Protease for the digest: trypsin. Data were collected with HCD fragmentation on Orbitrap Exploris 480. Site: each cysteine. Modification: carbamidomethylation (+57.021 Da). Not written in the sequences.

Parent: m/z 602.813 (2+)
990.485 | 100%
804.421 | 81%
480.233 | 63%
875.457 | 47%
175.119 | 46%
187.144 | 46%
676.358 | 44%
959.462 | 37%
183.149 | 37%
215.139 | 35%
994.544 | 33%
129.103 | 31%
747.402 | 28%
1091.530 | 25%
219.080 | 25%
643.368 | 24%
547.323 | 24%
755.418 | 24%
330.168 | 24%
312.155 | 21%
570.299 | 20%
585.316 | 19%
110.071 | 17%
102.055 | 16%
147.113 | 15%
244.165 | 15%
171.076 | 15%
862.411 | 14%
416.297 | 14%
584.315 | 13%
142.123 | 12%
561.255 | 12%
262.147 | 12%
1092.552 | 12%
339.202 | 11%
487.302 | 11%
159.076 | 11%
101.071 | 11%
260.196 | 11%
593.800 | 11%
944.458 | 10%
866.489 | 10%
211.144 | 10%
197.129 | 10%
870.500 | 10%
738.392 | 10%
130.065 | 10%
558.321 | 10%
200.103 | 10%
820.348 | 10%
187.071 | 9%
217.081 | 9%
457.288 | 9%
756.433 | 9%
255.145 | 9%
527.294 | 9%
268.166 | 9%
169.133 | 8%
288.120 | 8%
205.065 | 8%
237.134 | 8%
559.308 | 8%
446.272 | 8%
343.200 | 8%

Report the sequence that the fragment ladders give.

Neutral precursor mass: 1203.611 Da, from m/z 602.813 at charge 2+.

y ions in order from the C-terminus, measured from water plus a proton (19.018):
y1 175.119: +156.101 = R
y2 262.147: +87.028 = S
y4 446.272: +184.125 = a mass that would fit A + L/I
y5 547.323: +101.051 = T
y6 676.358: +129.035 = E
y7 747.402: +71.044 = A
y8 804.421: +57.019 = G
y9 875.457: +71.036 = A
y10 990.485: +115.028 = D
y11 1091.530: +101.045 = T
Mass difference, last y ion to MH+: 113.09 = L/I

b ladder, starting at 1.007 for a proton, read from the N-terminus:
b2 215.139: +214.132 = a mass that would fit L/I + T
b3 330.168: +115.029 = D

Putting the steps together: LTDAGAET[gap 184.125]SR. This is not a full sequence. L = Leu or Ile.

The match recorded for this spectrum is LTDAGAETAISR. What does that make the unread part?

184.125: AI, 184.121 by calculation
Calculated mass 1203.610 Da; observed 1203.611 Da.

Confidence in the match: near certain
Labelled peaks: 102.06 [imm E] | 159.08 [DA-CO internal] | 175.12 [y1] | 187.07 [DA internal] | 187.14 [a2] | 197.13 [b2-H2O] | 200.10 [AGA internal] | 215.14 [b2] | 217.08 [TD internal] | 262.15 [y2] | 288.12 [TDA internal] | 312.16 [b3-H2O] | 330.17 [b3] | 446.27 [y4] | 547.32 [y5] | 593.80 [p-H2O++] | 676.36 [y6] | 747.40 [y7] | 804.42 [y8] | 875.46 [y9] | 990.49 [y10] | 1091.53 [y11]